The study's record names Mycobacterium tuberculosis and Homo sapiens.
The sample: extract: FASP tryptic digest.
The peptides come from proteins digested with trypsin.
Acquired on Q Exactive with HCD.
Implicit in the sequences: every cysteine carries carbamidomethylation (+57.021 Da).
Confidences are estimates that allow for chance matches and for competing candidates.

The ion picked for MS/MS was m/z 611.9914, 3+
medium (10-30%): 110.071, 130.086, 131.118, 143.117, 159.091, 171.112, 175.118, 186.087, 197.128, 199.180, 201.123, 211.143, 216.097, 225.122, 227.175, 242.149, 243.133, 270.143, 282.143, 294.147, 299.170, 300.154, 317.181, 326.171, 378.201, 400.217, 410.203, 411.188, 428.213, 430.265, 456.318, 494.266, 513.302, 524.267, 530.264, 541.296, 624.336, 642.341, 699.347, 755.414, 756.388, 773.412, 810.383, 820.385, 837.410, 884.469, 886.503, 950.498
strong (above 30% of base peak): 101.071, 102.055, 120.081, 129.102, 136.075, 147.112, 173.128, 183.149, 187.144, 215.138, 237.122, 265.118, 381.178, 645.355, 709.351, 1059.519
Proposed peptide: TLQGLEIELQSQLSM(+15.99)K (80%) / TIQGLEIELQSQLSM(+15.99)K (20%)
I/L variants: identical fragment masses.
Neutral mass: 1832.952 Da
Peak identities (top candidate):
m/z 187.144: a2
m/z 101.071: Q immonium
m/z 709.351: y6
m/z 129.102: y1-H2O
m/z 215.138: b2
m/z 147.112: y1
m/z 381.178: y3
m/z 645.355: y6-CH4SO
m/z 102.055: E immonium
m/z 642.341: b6
m/z 837.410: y7
m/z 130.086: y1-NH3
m/z 430.265: y4-CH4SO
m/z 494.266: y4
m/z 317.181: y3-CH4SO
m/z 624.336: b6-H2O
m/z 197.128: b2-H2O
m/z 294.147: y2
m/z 410.203: y7-H2O²⁺
m/z 326.171: b3-NH3
m/z 299.170: internal-LQG
m/z 820.385: y7-NH3
m/z 773.412: y7-CH4SO
m/z 300.154: internal-GLE
m/z 884.469: b8
m/z 282.143: internal-GLE-H2O
m/z 513.302: b5
m/z 950.498: y8
m/z 400.217: b4
m/z 428.213: internal-QGLE